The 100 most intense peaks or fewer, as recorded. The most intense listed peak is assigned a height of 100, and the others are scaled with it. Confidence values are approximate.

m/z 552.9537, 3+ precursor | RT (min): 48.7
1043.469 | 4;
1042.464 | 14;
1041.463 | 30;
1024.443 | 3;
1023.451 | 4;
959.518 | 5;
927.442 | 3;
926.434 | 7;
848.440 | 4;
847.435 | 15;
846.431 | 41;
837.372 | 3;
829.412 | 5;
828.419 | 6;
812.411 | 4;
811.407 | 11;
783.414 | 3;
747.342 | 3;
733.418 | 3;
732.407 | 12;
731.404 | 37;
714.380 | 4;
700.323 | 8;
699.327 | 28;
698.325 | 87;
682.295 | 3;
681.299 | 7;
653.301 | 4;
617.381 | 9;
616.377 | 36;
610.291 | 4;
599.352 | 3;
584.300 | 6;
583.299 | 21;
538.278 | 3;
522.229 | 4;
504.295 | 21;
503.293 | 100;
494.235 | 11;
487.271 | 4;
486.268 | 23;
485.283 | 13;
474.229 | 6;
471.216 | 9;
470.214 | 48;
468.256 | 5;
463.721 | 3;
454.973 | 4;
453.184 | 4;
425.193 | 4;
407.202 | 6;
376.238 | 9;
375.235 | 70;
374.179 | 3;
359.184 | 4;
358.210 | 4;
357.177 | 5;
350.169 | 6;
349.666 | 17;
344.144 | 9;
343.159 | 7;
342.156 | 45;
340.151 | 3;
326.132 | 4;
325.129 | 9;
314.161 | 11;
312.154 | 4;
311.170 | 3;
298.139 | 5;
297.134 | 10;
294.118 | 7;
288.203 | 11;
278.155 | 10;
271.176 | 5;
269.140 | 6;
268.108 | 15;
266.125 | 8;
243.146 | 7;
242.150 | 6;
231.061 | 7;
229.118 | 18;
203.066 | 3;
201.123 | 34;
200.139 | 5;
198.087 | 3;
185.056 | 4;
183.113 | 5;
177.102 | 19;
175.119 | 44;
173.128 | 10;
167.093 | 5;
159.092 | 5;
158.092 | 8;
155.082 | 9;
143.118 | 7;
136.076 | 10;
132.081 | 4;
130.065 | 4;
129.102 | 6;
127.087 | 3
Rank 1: [Carbamidomethyl]-FHQLDIDDLQSIR (prob. 40%); FH[Carbamidomethyl]QLDIDDLQSIR (prob. 30%); something unlisted (prob. 30%)
Positional isomers that this scan does not fully resolve.
Measured neutral mass: 1655.839 Da
Marked peaks (top candidate): y1-NH3 (158.092), int. SI-CO (173.128), y1 (175.119), a1 (177.102), int. SI-H2O (183.113), int. SI (201.123), int. DD-CO (203.066), int. LD (229.118), int. DD (231.061), int. QL (242.150), y4-H2O²⁺ (243.146), int. HQ (266.125), y2-NH3 (271.176), y2 (288.203), a2 (314.161), b2 (342.156), b2 M+1 (343.159), int. DID (344.144), b5²⁺ (349.666), b5²⁺ M+1 (350.169), int. QLD (357.177), y3-NH3 (358.210), y3 (375.235), y3 M+1 (376.238), b3-NH3 (453.184), b7²⁺ (463.721), b3 (470.214), b3 M+1 (471.216), y4-H2O (485.283), y4-NH3 (486.268), y4-NH3 M+1 (487.271), int. HQLD (494.235), y4 (503.293), y4 M+1 (504.295), b4 (583.299), b4 M+1 (584.300), y5-NH3 (599.352), y5 (616.377), y5 M+1 (617.381), b5-NH3 (681.299), b5 (698.325), b5 M+1 (699.327), y6-NH3 (714.380), y6 (731.404), y6 M+1 (732.407), a6 (783.414), b6 (811.407), b6 M+1 (812.411), y7-H2O (828.419), y7 (846.431), y7 M+1 (847.435), y7 M+2 (848.440), b7 (926.434), b7 M+1 (927.442), y8 (959.518), b8-H2O (1023.451), b8 (1041.463), b8 M+1 (1042.464), b8 M+2 (1043.469)

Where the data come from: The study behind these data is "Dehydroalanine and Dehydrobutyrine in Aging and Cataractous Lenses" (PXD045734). The sample analysed here came from Homo sapiens. Experimental condition: material: lens fiber cells; extract: urea-insoluble fraction; lens region: cortex. The protease used was trypsin. These are HCD spectra acquired on Q Exactive.